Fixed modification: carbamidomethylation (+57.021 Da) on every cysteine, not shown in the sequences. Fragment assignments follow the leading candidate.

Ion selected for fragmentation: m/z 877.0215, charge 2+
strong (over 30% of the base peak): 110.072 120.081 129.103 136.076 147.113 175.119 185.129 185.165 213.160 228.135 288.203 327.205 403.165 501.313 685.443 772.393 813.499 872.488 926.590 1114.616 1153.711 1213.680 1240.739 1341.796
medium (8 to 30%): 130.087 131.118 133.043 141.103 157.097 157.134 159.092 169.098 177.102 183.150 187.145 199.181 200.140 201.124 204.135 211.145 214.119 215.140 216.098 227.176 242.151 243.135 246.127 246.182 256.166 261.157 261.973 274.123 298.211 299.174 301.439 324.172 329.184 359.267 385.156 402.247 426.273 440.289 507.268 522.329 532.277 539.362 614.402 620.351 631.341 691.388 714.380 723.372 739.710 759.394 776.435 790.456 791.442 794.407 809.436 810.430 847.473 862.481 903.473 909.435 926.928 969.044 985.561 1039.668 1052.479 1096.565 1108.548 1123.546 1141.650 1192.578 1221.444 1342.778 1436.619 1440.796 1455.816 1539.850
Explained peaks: 175.119 (y1 +R), 288.203 (y2 +L), 402.247 (y3 +N), 501.313 (y4 +V), 614.402 (y5 +I), 685.443 (y6 +A), 813.499 (y7 +Q), 926.590 (y8 +I), 1039.668 (y9 +I), 1153.711 (y10 +N), 1240.739 (y11 +S), 1341.796 (y12 +T), 1455.816 (y13 +N), 185.129 (b2 +IA), 298.211 (b3 +L), 714.380 (b7), 810.430 (b8-NH3), 157.134 (a2), 299.174 (int(ALN)), 327.205 (int(IVN)), 329.184 (int(LNT)), 426.273 (int(IIQA)), 440.289 (int(IVNL))
Assignment: IALNTSNIIQAIVNLR (prob. 0.99)
Mods: none
Calculated monoisotopic mass: 1752.0258 Da
Matched intensity: 30%
Backbone bonds with an ion: 14 of 15
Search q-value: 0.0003
Observed mass: 1752.028 Da
Specificity: one end was not made by the enzyme

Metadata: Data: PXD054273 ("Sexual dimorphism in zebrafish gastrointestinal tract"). The sample was prepared from Danio rerio. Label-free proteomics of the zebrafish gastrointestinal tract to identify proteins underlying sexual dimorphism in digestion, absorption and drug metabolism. Sample details: material: gastrointestinal tract. Peptides were generated by digestion with trypsin. Instrument: Q Exactive HF (fragmentation by HCD).